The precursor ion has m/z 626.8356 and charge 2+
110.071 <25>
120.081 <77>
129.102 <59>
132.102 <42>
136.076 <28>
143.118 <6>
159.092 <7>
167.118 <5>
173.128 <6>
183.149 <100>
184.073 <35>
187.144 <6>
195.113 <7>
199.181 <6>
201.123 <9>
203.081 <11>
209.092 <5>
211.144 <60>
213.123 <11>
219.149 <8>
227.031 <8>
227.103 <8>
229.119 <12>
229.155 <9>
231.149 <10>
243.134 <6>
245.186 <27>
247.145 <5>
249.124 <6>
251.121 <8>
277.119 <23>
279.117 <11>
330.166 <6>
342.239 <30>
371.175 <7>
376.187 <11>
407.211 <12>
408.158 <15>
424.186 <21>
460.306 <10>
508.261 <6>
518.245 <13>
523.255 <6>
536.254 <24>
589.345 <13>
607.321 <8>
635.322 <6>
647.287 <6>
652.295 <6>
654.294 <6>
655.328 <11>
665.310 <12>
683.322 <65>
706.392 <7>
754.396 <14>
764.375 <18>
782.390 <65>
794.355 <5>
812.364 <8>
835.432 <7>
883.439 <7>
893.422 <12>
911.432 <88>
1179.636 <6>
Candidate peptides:
- KMFEFVEPLL [high, 99%]
Mods: none
Mass error: -0.5 ppm
Bonds covered: 7 of 9
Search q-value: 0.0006
Source protein: Rho GTPase-activating protein 26 (ARHGAP26, Q9UNA1)
Protein positions: 192-201
Protein's organism: Homo sapiens
Fragment ions:
110.071 <25> [none]
120.081 <77> [F immonium]
129.102 <59> [none]
132.102 <42> [y1]
136.076 <28> [none]
143.118 <6> [none]
159.092 <7> [none]
167.118 <5> [none]
173.128 <6> [none]
183.149 <100> [internal PL-CO]
184.073 <35> [none]
187.144 <6> [none]
195.113 <7> [none]
199.181 <6> [none]
201.123 <9> [internal VE-CO]
203.081 <11> [none]
209.092 <5> [internal EP-H2O]
211.144 <60> [internal PL]
213.123 <11> [none]
219.149 <8> [internal FV-CO]
227.031 <8> [none]
227.103 <8> [internal EP]
229.119 <12> [internal VE]
229.155 <9> [none]
231.149 <10> [none]
243.134 <6> [none]
245.186 <27> [y2]
247.145 <5> [internal FV]
249.124 <6> [internal FE-CO]
251.121 <8> [internal MF-CO]
277.119 <23> [internal FE]
279.117 <11> [internal MF]
330.166 <6> [none]
342.239 <30> [y3]
371.175 <7> [none]
376.187 <11> [internal EFV]
407.211 <12> [b3]
408.158 <15> [internal MFE]
424.186 <21> [internal FEF]
460.306 <10> [none]
508.261 <6> [a4]
518.245 <13> [b4-H2O]
523.255 <6> [internal FEFV]
536.254 <24> [b4]
589.345 <13> [none]
607.321 <8> [none]
635.322 <6> [none]
647.287 <6> [none]
652.295 <6> [none]
654.294 <6> [none]
655.328 <11> [a5]
665.310 <12> [b5-H2O]
683.322 <65> [b5]
706.392 <7> [none]
754.396 <14> [a6]
764.375 <18> [b6-H2O]
782.390 <65> [b6]
794.355 <5> [none]
812.364 <8> [none]
835.432 <7> [none]
883.439 <7> [a7]
893.422 <12> [b7-H2O]
911.432 <88> [b7]
1179.636 <6> [none]

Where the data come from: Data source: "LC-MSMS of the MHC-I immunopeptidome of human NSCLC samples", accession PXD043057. Organism of origin: Homo sapiens. Conditions of this sample: material: lung tumor tissue; clinical group: non-small cell lung carcinoma; extract: MHC class I immunoprecipitation (W6/32), eluted peptides. Sample preparation did not include digestion with a protease. The mass spectrometer used for acquisition was orbitrap.